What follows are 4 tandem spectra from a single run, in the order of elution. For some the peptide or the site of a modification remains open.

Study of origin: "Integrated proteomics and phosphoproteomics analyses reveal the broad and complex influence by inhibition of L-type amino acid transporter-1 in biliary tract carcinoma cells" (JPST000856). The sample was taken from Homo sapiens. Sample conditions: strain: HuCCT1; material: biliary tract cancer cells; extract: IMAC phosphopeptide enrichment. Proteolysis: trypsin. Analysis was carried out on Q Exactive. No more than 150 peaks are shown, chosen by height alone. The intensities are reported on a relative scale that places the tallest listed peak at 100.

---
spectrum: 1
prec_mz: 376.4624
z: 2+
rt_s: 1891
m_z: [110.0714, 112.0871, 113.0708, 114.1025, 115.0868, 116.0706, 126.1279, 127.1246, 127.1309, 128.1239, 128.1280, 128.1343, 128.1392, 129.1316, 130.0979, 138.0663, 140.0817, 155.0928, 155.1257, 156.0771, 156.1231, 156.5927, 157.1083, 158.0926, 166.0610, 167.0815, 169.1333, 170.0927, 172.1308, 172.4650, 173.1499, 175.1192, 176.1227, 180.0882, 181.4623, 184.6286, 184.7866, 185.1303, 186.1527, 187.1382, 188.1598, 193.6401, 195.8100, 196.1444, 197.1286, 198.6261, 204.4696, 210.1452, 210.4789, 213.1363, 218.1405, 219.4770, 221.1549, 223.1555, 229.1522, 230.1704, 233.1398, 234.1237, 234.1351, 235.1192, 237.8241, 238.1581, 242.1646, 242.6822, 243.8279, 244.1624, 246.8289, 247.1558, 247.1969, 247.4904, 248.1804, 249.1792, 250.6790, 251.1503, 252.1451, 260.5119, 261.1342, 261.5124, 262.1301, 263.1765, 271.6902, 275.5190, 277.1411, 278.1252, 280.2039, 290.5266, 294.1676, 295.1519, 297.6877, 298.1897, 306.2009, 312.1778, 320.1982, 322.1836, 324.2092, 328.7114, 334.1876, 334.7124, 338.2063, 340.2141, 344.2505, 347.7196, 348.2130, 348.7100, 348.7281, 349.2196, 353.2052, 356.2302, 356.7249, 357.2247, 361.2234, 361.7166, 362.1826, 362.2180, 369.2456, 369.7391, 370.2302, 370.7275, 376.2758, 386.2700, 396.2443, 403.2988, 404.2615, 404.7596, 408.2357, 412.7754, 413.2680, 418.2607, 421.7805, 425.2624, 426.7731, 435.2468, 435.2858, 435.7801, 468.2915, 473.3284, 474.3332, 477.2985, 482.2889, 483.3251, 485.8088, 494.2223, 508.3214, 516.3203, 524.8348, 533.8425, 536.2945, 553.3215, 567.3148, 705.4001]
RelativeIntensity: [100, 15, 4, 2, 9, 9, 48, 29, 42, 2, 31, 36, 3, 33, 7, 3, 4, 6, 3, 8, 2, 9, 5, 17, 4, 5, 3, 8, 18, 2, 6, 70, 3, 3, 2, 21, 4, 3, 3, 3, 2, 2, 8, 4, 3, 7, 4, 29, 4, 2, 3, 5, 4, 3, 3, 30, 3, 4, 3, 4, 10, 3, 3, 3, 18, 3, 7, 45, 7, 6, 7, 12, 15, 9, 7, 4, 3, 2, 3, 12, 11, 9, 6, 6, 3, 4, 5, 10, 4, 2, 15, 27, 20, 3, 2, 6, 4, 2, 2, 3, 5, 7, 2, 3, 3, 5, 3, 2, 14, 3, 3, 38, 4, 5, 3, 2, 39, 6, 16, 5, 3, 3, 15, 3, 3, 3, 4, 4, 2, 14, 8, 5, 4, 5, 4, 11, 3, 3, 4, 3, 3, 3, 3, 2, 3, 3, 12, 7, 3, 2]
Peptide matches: no confident match

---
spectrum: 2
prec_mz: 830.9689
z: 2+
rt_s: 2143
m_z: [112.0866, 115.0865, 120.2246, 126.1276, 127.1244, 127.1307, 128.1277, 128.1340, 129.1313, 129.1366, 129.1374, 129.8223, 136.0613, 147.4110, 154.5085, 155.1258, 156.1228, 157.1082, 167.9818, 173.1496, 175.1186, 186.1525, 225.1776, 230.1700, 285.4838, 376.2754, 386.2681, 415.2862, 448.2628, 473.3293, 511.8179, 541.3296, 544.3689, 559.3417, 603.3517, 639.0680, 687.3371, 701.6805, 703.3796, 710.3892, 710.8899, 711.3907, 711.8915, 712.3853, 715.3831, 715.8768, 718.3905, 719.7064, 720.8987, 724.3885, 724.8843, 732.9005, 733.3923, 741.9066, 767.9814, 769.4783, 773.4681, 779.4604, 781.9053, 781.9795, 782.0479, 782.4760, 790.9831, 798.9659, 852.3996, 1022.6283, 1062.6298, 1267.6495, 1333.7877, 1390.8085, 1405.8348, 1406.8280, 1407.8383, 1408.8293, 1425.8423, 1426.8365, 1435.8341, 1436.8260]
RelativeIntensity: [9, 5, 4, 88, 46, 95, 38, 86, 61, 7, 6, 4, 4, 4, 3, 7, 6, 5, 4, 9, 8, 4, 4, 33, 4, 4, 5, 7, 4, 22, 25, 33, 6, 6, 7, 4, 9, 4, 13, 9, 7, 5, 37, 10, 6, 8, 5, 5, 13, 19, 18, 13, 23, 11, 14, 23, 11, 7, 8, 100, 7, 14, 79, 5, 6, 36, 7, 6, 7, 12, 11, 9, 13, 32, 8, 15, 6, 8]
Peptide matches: not identified

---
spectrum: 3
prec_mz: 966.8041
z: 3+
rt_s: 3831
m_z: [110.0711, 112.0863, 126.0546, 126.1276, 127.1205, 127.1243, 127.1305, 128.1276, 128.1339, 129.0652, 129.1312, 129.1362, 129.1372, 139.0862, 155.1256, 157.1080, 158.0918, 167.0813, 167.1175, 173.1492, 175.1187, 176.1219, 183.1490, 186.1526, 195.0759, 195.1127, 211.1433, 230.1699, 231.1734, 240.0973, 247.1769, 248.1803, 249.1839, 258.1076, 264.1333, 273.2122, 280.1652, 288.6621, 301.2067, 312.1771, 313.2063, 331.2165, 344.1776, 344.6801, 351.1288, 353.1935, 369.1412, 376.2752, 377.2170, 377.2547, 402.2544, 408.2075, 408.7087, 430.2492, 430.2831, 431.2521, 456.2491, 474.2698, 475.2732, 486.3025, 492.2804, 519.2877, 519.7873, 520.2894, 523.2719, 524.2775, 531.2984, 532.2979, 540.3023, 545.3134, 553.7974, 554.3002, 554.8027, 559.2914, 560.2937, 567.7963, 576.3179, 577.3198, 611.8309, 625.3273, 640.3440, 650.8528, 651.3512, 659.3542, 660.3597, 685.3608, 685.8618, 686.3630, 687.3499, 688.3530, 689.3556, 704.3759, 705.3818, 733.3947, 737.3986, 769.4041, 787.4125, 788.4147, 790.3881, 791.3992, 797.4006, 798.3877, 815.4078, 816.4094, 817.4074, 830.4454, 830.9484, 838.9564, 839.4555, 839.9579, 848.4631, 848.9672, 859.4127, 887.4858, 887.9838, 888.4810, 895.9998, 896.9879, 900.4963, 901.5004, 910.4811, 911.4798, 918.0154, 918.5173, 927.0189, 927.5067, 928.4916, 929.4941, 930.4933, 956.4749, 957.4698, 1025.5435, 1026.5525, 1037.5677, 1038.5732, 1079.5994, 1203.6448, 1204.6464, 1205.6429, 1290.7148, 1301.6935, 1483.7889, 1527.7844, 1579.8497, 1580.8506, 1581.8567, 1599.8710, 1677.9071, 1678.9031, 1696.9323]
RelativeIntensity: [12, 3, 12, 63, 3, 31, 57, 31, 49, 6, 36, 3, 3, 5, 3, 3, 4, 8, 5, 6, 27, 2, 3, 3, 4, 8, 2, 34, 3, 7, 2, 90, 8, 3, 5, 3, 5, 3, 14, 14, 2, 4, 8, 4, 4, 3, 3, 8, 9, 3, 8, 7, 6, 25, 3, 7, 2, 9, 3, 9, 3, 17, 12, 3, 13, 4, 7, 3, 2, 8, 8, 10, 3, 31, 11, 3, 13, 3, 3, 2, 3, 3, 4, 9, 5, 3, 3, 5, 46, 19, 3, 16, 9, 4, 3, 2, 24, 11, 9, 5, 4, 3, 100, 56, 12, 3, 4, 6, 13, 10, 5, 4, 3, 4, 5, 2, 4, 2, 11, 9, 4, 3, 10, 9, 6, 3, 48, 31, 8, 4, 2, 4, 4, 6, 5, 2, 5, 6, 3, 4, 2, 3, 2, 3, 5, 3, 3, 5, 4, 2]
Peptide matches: no confident match

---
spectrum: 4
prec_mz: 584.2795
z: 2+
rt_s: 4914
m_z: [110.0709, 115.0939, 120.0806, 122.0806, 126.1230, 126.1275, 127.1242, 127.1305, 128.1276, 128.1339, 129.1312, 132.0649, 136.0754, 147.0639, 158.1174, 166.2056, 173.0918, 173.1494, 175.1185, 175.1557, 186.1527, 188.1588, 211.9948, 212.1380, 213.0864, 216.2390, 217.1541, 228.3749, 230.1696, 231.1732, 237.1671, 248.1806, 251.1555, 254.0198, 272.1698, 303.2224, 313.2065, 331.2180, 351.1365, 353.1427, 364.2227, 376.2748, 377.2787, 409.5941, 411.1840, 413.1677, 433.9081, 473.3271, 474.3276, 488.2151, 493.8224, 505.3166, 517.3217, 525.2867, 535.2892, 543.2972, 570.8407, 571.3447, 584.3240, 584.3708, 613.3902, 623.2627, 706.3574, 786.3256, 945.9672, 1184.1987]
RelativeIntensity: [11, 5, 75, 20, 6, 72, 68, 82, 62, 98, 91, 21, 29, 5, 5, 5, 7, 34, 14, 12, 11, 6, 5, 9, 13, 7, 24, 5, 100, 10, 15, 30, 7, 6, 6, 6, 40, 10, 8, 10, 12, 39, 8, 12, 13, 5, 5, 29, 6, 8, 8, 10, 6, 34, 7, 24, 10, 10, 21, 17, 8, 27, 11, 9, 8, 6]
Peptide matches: no reliable match